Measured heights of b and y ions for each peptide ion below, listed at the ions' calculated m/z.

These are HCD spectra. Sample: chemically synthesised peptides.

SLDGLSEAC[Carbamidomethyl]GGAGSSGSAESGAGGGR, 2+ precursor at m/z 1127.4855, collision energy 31
201.123 19 b2
289.162 16 y3
316.150 10 b3
346.183 30 y4
373.172 28 b4
417.220 11 y5
474.242 22 y6
486.256 12 b5
561.274 55 y7
690.317 16 y8
702.330 11 b7
761.354 22 y9
773.368 10 b8
848.386 22 y10
905.407 43 y11
992.439 48 y12
1079.471 37 y13
1118.478 24 b12
1136.493 99 y14
1207.530 36 y15
1264.551 36 y16
1321.573 95 y17
1481.603 100 y18
1552.641 69 y19
1681.683 33 y20
1768.715 39 y21

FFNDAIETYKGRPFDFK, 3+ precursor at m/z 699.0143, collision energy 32
147.113 41 y1
294.181 88 y2
295.144 39 b2
524.214 5 b4
629.833 19 y10++
653.329 21 y5
694.354 36 y11++
750.896 34 y12++
786.414 41 y13++
809.430 4 y6
843.917 32 b14++
866.452 49 y7
900.949 100 y15++
974.484 34 y16++
994.547 23 y8
1157.610 22 y9
1258.658 23 y10
1387.700 33 y11

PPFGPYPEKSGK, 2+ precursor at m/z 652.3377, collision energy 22
147.113 7 y1
195.113 6 b2
204.134 12 y2
291.166 34 y3
342.181 10 b3
399.203 9 b4
419.261 21 y4
453.240 4 y8++
550.774 6 b10++
555.285 21 y10++
579.285 11 b11++
603.811 100 y11++
645.357 15 y6
659.319 15 b6
885.414 25 b8
905.473 7 y8
962.494 11 y9
1013.509 27 b9
1100.541 9 b10
1109.563 10 y10
1157.563 6 b11
1206.615 7 y11

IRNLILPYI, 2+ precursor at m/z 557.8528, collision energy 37
132.102 13 y1
249.163 4 b4++
270.192 4 b2
295.165 28 y2
305.705 2 b5++
384.235 7 b3
392.218 25 y3
497.319 33 b4
505.302 3 y4
610.404 77 b5
723.488 100 b6
820.540 2 b7
983.604 9 b8

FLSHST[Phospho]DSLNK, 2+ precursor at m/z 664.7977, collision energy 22
147.113 16 y1
261.160 38 b2
461.272 30 y4
485.251 13 b4
491.206 28 y8++
534.721 100 y9++
576.299 22 y5
591.264 16 y10++
844.345 11 y7
868.324 30 b7
955.356 10 b8
981.404 13 y8
1068.436 54 y9
1182.483 22 b10

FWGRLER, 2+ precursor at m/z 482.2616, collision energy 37
175.119 100 y1
287.177 4 y4++
304.162 8 y2
315.688 9 y5++
334.155 18 b2
408.727 28 y6++
417.246 22 y3
547.278 19 b4
630.368 11 y5
660.362 15 b5
789.404 19 b6
816.448 4 y6

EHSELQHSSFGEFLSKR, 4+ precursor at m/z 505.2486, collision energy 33
175.119 23 y1
195.627 5 y3++
252.169 12 y4++
267.109 30 b2
303.214 9 y2
325.703 21 y5++
354.141 4 b3
390.246 100 y3
418.735 5 y7++
431.196 3 b7++
432.223 3 y11+++
474.712 2 b8++
483.183 6 b4
492.269 9 y8++
503.330 62 y4
518.228 5 b9++
535.785 9 y9++
579.301 13 y10++
584.629 6 y15+++
596.267 9 b5
620.273 16 b11++
647.831 13 y11++
650.398 30 y5
684.794 13 b12++
711.860 2 y12++
724.326 7 b6
768.402 4 y13++
779.441 5 y6
836.462 16 y7
983.531 4 y8
1070.563 4 y9
1157.595 4 y10

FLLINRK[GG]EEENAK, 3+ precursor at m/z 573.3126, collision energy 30
147.113 4 y1
218.150 3 y2
261.160 15 b2
332.193 2 y3
374.244 2 b3
461.235 2 y4
559.283 1 y8++
590.278 2 y5
616.305 15 y9++
672.847 35 y10++
729.389 100 y11++
785.931 18 y12++

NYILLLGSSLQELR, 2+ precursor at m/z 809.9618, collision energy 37
175.119 14 y1
278.114 51 b2
288.203 19 y2
391.198 82 b3
417.246 5 y3
504.282 18 b4
545.304 6 y4
658.388 7 y5
745.420 6 y6
832.452 15 y7
889.474 100 y8
1002.558 65 y9
1115.642 35 y10
1228.726 49 y11
1341.810 12 y12

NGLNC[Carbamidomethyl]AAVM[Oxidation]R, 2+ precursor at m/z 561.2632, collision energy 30
172.072 43 b2
175.119 11 y1
285.156 54 b3
322.154 16 y2
362.167 7 y6++
399.199 12 b4
419.189 7 y7++
421.223 21 y3
475.731 7 y8++
492.260 39 y4
563.297 47 y5
723.328 48 y6
837.371 100 y7
950.455 9 y8

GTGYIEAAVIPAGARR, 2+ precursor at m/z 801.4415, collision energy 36
159.076 9 b2
175.119 69 y1
216.098 8 b3
331.220 2 y2
379.161 43 b4
420.264 3 y8++
455.783 6 y9++
459.279 5 y4
491.301 40 y10++
492.245 12 b5
530.316 3 y5
555.823 12 y11++
612.365 17 y12++
621.288 3 b6
627.369 100 y6
692.325 7 b7
693.896 10 y13++
722.407 22 y14++
740.453 36 y7
763.362 14 b8
772.931 2 y15++
839.521 32 y8
862.430 8 b9
910.558 37 y9
981.595 41 y10
1110.638 41 y11
1223.722 19 y12
1427.764 5 b15

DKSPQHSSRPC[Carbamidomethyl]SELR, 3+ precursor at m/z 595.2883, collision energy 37
175.119 15 y1
244.129 19 b2
288.203 23 y2
331.161 14 b3
381.184 2 y6++
502.751 5 y8++
512.252 5 b9++
546.267 18 y9++
614.796 37 y10++
678.826 17 y11++
693.331 2 b6
727.352 100 y12++
748.831 3 b13++
761.361 9 y6
770.868 65 y13++

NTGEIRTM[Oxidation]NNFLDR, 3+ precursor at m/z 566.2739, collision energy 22
175.119 1 y1
216.098 21 b2
402.162 2 b4
403.230 3 y3
550.298 2 y4
591.788 7 y9++
648.330 15 y10++
712.851 8 y11++
741.362 100 y12++
791.886 8 y13++

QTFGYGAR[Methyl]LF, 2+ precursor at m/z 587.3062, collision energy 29
166.086 4 y1
230.114 18 b2
377.182 7 b3
449.287 4 y3
504.767 5 b9++
520.324 5 y4
577.346 85 y5
740.409 31 y6
797.430 100 y7
944.499 64 y8
1045.547 15 y9